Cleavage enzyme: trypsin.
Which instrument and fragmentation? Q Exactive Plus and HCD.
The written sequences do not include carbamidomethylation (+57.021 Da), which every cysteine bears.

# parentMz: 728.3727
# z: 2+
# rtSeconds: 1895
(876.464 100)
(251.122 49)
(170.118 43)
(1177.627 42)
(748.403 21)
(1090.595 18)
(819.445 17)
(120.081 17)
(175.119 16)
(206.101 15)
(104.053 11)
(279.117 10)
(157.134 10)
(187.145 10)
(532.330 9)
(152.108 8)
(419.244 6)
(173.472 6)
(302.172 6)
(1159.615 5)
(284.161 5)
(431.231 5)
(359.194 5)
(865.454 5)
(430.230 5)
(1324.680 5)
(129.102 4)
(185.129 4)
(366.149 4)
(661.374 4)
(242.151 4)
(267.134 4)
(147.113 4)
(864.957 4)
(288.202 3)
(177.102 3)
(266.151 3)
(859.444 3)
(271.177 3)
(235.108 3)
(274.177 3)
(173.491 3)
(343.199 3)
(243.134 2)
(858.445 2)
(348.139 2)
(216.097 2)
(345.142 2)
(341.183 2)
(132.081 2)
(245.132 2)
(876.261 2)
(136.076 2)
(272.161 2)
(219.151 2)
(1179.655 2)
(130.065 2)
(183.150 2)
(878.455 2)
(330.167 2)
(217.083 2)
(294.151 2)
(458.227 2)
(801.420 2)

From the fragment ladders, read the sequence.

Converting the precursor at m/z 728.3727 (2+) to neutral mass gives 1454.731 Da.

Start at 19.018 (water plus a proton) and follow the y series from the C-terminus:
y1 175.119: +156.101 = R
y2 288.202: +113.083 = L/I
y3 419.244: +131.042 = M
y4 532.330: +113.086 = L/I
y5 661.374: +129.044 = E
y6 748.403: +87.029 = S
y7 819.445: +71.042 = A
y8 876.464: +57.019 = G
y 1090.595: +214.131 = possibly L/I + T
y 1177.627: +87.032 = S
From the last y ion to the whole peptide (MH+): 278.11 = possibly F + M

b ladder (N-terminus first), start = proton (1.007):
b2 279.117: +278.110 = possibly D + Y, or F + M
b3 366.149: +87.032 = S

Combined: (278.110 Da)S(214.131 Da)GASELMLR. These steps give only the mass of each gap. Each L may be isoleucine.

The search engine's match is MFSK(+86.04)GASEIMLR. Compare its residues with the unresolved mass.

MF accounts for the 278.110 gap (calc. 278.109).
K(+86.04) accounts for the 214.131 gap (calc. 214.132).
Total: 1454.726 Da calculated, 1454.731 Da from the precursor.

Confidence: highly likely, 90%
Peak annotations:
y8	876.46
a2	251.12
y10	1177.63
y6	748.40
y9	1090.60
y7	819.45
imm F	120.08
y1	175.12
imm M	104.05
b2	279.12
y4	532.33
y3	419.24
SK(+86.04) internal	302.17
y10-H2O	1159.62
SK(+86.04)-H2O internal	284.16
SK(+86.04)G internal	359.19
SK(+86.04)GA internal	430.23
b3	366.15
y5	661.37
y2	288.20
y8-NH3	859.44
y2-NH3	271.18
FS internal	235.11
SK(+86.04)-CO internal	274.18
K(+86.04)GA internal	343.20
EI internal	243.13
y8-H2O	858.45
b3-H2O	348.14
GAS internal	216.10
GASE internal	345.14
SK(+86.04)G-H2O internal	341.18
IM internal	245.13
K(+86.04)G internal	272.16
SEI internal	330.17
SE internal	217.08